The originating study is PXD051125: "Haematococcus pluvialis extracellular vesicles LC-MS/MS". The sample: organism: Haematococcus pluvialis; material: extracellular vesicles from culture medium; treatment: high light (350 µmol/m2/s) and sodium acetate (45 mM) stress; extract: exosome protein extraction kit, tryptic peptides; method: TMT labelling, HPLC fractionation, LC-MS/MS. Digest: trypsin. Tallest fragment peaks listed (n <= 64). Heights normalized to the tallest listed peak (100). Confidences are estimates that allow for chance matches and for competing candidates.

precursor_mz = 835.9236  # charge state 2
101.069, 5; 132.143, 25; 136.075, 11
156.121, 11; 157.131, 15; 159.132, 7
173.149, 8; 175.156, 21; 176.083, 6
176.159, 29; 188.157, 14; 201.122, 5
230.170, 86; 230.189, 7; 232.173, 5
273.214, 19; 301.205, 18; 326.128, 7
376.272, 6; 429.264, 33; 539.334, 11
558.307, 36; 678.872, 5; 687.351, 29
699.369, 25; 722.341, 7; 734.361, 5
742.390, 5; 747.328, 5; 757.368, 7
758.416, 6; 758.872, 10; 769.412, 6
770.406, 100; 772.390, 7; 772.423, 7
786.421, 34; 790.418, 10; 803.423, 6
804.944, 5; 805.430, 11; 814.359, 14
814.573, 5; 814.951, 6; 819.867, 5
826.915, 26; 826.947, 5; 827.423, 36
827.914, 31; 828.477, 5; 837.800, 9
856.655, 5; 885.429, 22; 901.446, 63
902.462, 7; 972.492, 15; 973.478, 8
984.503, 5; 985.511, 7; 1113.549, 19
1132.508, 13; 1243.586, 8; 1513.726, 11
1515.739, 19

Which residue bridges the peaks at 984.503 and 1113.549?
The residue matching the gap of 129.046 is glutamate (E), residue mass 129.043.

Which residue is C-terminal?
Lysine (K)

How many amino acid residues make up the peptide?
Its length is 10 residues.

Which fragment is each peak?
136.075 [immonium Y] | 230.170 [whole tag] | 273.214 [a1] | 301.205 [b1] | 376.272 [y1] | 429.264 [b2] | 539.334 [y2] | 558.307 [b3] | 687.351 [b4] | 699.369 [y3] | 770.406 [y4] | 786.421 [b5] | 826.915 [precursor-H2O++] | 827.423 [precursor-NH3++] | 885.429 [y5] | 901.446 [b6] | 972.492 [b7] | 984.503 [y6] | 1113.549 [y7] | 1132.508 [b8]

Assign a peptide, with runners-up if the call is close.
[+229.1629]-AQEEVDAC[+57.0215]YK[+229.1629] (99%)

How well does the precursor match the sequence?
Expected m/z 835.9266; deviation -3.6 ppm.

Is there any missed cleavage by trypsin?
None present.